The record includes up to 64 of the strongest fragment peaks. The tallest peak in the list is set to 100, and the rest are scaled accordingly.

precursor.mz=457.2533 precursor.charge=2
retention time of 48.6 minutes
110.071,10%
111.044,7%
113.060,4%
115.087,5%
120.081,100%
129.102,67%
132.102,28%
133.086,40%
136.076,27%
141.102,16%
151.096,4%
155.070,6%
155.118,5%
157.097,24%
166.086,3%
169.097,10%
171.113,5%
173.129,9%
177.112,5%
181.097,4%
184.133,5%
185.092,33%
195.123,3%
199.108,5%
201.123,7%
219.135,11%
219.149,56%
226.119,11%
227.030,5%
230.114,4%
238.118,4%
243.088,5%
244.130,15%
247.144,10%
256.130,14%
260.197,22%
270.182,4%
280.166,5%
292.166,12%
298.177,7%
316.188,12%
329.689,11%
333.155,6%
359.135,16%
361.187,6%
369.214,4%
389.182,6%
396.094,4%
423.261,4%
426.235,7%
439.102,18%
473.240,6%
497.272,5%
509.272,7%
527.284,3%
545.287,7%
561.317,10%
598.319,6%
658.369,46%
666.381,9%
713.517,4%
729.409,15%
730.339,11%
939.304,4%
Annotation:
132.102,y1
157.097,a2
185.092,b2
201.123,y2-H2O
219.135,y2
238.118,b3-H2O
256.130,b3
298.177,y3-H2O
316.188,y3
369.214,b4
497.272,b5
527.284,y5-H2O
545.287,y5
598.319,b6
658.369,y6
729.409,y7
Proposed sequence: SPALQTPSL (probable, 85%) or APSIQTPSL (unlikely, 15%)
The evidence is split between these peptides.
Chemical formula: C40H68N10O14
Calculated mass: 912.4916 Da
Precursor error: +0.4 ppm
Bonds covered: 7 of 8
Taxon: Homo sapiens
Precursor neutral mass: 912.492 Da
Residues the ladder does not order: S1-P2

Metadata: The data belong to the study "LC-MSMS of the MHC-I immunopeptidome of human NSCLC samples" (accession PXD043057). Source organism: Homo sapiens. Conditions of this sample: material: lung tumor tissue; clinical group: non-small cell lung carcinoma; extract: MHC class I immunoprecipitation (W6/32), eluted peptides. Digestion enzyme: none used. Mass spectrometer used: orbitrap.